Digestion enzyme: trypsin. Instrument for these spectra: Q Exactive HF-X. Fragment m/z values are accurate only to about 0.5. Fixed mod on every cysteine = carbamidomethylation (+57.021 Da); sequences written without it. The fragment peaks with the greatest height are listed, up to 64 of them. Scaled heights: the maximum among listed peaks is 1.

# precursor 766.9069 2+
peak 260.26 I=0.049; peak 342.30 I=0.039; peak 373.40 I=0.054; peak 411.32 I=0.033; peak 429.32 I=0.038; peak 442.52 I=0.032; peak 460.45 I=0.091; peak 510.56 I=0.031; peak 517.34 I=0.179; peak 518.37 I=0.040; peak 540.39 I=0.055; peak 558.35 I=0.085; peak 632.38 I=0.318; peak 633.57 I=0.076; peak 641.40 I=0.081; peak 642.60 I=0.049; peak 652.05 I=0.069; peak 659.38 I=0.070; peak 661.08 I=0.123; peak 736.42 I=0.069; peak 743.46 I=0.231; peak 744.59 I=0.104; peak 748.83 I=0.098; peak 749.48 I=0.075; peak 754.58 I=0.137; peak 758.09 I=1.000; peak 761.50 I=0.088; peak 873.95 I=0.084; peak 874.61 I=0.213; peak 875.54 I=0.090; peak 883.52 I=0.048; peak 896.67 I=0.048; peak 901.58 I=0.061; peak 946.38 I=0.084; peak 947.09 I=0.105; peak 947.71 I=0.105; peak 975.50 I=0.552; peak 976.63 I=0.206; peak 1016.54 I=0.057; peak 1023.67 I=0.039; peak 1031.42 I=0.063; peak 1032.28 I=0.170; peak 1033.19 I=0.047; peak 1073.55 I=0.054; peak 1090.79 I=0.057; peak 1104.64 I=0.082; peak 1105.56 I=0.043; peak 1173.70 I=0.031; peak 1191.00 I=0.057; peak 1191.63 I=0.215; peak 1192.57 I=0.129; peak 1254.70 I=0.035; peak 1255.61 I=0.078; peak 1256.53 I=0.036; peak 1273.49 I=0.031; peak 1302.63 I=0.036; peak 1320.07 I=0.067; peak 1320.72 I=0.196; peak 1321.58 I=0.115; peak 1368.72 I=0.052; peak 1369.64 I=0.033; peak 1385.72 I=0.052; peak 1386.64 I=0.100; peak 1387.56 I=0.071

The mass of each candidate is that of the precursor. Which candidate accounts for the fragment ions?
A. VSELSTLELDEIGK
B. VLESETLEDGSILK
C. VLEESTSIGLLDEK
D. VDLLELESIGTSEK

B, namely VLESETLEDGSILK. Matched b and y fragment ions: 3 for A, 21 for B, 9 for C and 2 for D.

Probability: 99%
What each peak is:
- precursor-H2O++, 758.09
- y9, 975.50
- y6, 632.38
- y7-H2O, 743.46
- y11, 1191.63
- y8, 874.61
- y9 13C, 976.63
- y12, 1320.72
- y5, 517.34
- b7-H2O, 754.58
- y11 13C, 1192.57
- y12++, 661.08
- y12 13C, 1321.58
- y7-H2O 13C, 744.59
- b13, 1386.64
- y4, 460.45
- y8 13C, 875.54
- y7, 761.50
- b5, 558.35
- y10, 1104.64
- b6-H2O, 641.40
- b12-H2O, 1255.61
- y6 13C, 633.57
- b13 13C, 1387.56
- b6, 659.38
- b8, 901.58
- b9, 1016.54
- b5-H2O, 540.39
- y3, 373.40
- b10, 1073.55
- b13-H2O, 1368.72
- y2, 260.26
- b8-H2O, 883.52
- y10 13C, 1105.56
- y5 13C, 518.37
- b3, 342.30
- b4, 429.32
- b12-H2O 13C, 1256.53
- y12-H2O, 1302.63
- b4-H2O, 411.32
- b13-H2O 13C, 1369.64
- y11-H2O, 1173.70